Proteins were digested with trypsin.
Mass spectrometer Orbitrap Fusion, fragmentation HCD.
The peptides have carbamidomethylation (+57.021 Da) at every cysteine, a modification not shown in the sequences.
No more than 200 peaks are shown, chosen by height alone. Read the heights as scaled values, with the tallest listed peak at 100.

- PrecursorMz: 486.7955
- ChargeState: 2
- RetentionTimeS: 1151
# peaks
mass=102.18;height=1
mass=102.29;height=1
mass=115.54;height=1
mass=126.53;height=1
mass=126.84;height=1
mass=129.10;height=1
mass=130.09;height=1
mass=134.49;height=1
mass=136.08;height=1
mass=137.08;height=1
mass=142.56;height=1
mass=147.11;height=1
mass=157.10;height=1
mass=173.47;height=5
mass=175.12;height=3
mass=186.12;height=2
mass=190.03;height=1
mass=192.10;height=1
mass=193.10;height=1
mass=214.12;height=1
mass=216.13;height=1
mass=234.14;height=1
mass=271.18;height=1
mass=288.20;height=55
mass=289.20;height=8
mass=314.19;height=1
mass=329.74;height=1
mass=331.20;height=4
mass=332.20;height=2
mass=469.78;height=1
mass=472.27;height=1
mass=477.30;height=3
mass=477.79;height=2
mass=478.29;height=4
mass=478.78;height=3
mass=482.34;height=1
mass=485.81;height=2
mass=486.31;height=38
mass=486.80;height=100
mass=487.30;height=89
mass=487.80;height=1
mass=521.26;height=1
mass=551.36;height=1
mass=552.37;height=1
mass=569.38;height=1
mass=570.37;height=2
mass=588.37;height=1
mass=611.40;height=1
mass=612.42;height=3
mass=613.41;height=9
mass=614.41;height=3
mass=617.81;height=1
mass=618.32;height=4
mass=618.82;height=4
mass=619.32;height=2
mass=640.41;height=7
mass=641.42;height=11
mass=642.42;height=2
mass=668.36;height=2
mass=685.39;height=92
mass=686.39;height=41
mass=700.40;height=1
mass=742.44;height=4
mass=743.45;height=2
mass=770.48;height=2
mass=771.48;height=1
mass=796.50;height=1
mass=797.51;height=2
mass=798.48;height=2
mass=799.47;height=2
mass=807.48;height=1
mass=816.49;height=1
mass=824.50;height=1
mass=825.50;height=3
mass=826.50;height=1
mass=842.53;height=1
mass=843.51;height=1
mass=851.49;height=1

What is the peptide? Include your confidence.
KGLGITDIR (confidence 90%)

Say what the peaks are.
175.12 = y1, 186.12 = b2, 271.18 = y2-NH3, 288.20 = y2, 289.20 = y2 iso1, 477.79 = p-H2O(2+), 478.29 = p-NH3(2+), 478.78 = p-NH3(2+) iso1, 486.80 = p(2+), 487.30 = p(2+) iso1, 487.80 = p(2+) iso2, 668.36 = b7-NH3, 685.39 = b7, 686.39 = b7 iso1, 770.48 = a8, 771.48 = a8 iso1, 798.48 = b8, 799.47 = b8 iso1
Apparently also in the isolation window: RVIISAPSK [z=2] - 147.11 = y1, 234.14 = y2, 331.20 = y3, 482.34 = b4, 569.38 = b5, 640.41 = b6, 824.50 = b8